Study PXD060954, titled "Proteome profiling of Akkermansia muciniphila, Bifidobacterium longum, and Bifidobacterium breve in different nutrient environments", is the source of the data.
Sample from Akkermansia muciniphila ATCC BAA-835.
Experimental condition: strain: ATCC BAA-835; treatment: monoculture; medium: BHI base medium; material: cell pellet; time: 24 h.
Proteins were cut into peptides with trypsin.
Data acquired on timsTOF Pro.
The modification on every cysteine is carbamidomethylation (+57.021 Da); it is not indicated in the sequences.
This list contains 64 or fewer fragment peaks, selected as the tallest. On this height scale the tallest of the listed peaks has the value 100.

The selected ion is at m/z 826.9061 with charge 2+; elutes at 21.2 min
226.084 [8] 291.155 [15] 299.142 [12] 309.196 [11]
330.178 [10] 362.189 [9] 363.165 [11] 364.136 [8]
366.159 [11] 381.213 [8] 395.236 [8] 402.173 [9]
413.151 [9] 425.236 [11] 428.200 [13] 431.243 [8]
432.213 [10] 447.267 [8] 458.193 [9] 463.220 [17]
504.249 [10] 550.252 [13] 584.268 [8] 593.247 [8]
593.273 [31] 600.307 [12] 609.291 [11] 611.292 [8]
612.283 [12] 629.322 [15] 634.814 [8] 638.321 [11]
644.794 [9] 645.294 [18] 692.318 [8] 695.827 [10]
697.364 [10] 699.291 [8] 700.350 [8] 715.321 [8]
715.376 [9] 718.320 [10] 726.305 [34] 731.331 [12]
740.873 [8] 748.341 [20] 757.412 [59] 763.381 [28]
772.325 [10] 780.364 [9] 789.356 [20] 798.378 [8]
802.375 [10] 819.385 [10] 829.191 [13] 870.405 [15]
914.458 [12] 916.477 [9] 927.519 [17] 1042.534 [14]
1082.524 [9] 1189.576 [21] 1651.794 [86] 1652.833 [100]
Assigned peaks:
- y7, 757.412
- y9, 927.519
- y10, 1042.534
- b4, 363.165
- b6, 611.292
- b7, 726.305
- b6-H2O, 593.273
- b12-H2O, 1189.576
- int. TFDV, 463.220
Likeliest peptide: AGFSTFDVAPVDDALK
Estimated probability: 90%
Mods: none; Chemical formula: C75H113N17O25; Calculated monoisotopic mass: 1651.8094 Da; Mass error: -7.1 ppm; Cleavages seen: 4 of 15; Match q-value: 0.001; Residues the ladder does not order: A1-S4, T5-F6, V8-A9, P10-K16